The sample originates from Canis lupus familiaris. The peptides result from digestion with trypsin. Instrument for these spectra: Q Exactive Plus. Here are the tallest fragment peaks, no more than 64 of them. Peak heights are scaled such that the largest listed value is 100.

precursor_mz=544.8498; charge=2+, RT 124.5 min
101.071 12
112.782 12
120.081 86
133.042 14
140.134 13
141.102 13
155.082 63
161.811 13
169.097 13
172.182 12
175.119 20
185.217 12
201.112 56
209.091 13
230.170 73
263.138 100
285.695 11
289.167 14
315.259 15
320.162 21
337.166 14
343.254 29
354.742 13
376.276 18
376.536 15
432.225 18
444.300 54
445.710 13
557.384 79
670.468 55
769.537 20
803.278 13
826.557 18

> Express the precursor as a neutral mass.
Evaluating 2 × (m/z − 1.00728) gives 1087.685 Da.

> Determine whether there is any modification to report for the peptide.
Yes, the peptide has a TMT 6/10/11-plex tag on the N-terminus.

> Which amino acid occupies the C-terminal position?
Phenylalanine, symbol F.

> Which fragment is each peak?
263.138 [y2] | 320.162 [y3] | 343.254 [b1] | 444.300 [b2] | 557.384 [b3] | 670.468 [b4] | 769.537 [b5] | 826.557 [b6] | 315.259 [a1] | 155.082 [int GP] | 120.081 [imm(F)] | 230.170 [tag ion]

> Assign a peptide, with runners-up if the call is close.
(tmt)-LTIIVGPF
Posterior probability: 99%

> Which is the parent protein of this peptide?
EGF-containing fibulin-like extracellular matrix protein 1 (EFEMP1, A0A8I3NN27), residues 509 to 516; the same sequence is also encoded elsewhere (other genes: 2).

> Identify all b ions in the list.
b1, b2, b3, b4, b5 and b6.

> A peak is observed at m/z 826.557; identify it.
The ion at m/z 826.557 is b6, corresponding to the first 6 residues (LTIIVG), charge 1+.